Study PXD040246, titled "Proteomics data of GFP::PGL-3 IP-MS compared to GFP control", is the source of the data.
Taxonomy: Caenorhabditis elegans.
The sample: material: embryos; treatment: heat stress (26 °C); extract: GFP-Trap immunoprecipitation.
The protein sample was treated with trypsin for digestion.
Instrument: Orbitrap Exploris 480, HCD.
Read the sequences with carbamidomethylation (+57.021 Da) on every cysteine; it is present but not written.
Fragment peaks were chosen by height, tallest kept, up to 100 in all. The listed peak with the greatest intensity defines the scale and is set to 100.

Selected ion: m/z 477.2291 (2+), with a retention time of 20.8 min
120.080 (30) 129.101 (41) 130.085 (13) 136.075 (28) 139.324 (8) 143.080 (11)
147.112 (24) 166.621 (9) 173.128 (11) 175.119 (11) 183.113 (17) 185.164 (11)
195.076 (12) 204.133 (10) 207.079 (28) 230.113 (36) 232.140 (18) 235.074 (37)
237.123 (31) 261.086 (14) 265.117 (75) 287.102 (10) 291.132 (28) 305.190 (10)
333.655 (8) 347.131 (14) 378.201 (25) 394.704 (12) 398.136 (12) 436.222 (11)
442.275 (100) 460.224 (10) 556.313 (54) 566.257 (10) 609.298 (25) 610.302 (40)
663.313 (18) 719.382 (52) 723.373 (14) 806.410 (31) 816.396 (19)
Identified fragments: y_1 (175.119) | y_2 (232.140) | y_4 (442.275) | y_5 (556.313) | y_6 (719.382) | y_7 (806.410) | b_2 (235.074) | b_3 (398.136) | y_7-H2O 2+ (394.704) | a_2 (207.079) | Imm-Y (136.075)
Assignment: M(+15.99)SYNPIGR
Estimated confidence: 0.99
Modifications: oxidation on M1; Mass error: -0.0 ppm; Intensity explained: 39%; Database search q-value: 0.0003; Protein's organism: Caenorhabditis elegans; Measured neutral mass: 952.444 Da; Order not fixed by the main ion series: P5-I6